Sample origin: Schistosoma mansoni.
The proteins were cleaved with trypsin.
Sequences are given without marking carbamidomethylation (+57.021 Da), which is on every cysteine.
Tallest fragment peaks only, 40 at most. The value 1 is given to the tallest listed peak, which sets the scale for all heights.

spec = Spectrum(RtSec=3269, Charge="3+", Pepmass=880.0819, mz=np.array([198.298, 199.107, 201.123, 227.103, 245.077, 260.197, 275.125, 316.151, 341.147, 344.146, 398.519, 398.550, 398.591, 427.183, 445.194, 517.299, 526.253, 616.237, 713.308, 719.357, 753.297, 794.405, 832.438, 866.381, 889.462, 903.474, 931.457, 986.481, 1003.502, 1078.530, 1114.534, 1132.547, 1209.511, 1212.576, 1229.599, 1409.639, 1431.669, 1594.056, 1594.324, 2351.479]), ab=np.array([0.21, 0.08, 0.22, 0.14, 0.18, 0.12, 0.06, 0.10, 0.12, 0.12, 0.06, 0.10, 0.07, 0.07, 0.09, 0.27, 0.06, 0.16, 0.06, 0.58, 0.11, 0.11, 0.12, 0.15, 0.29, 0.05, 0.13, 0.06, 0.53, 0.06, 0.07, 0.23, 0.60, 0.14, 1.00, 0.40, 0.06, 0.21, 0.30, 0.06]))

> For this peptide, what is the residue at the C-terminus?
Lysine, K.

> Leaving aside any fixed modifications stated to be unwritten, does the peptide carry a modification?
Modifications to report: none.

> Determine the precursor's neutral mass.
2637.224 Da, obtained as 3 × (m/z − 1.00728).

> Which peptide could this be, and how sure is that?
TVDEVLHHFESDPENGLSDEQIK (almost certain)

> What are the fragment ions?
y2 +IK 260.197, y4 +EQ 517.299, y6 +SD 719.357, y7 +L 832.438, y8 +G 889.462, y9 +N 1003.502, y10 +E 1132.547, y11 +P 1229.599, y13 +SD 1431.669, b2 +TV 201.123, b3 +D 316.151, b4 +E 445.194, b7 +VLH 794.405, b8 +H 931.457, b9 +F 1078.530, b12 +ESD 1409.639, y9-NH3 986.481, y10-H2O 1114.534, y11-NH3 1212.576, b4-H2O 427.183, b5-H2O 526.253, b15-H2O++ 866.381, a8 903.474, internal PE-CO 199.107, internal PE 227.103, internal DE 245.077, internal HH 275.125, internal PEN 341.147, internal VDE 344.146

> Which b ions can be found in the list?
b2, b3, b4, b7, b8, b9 and b12.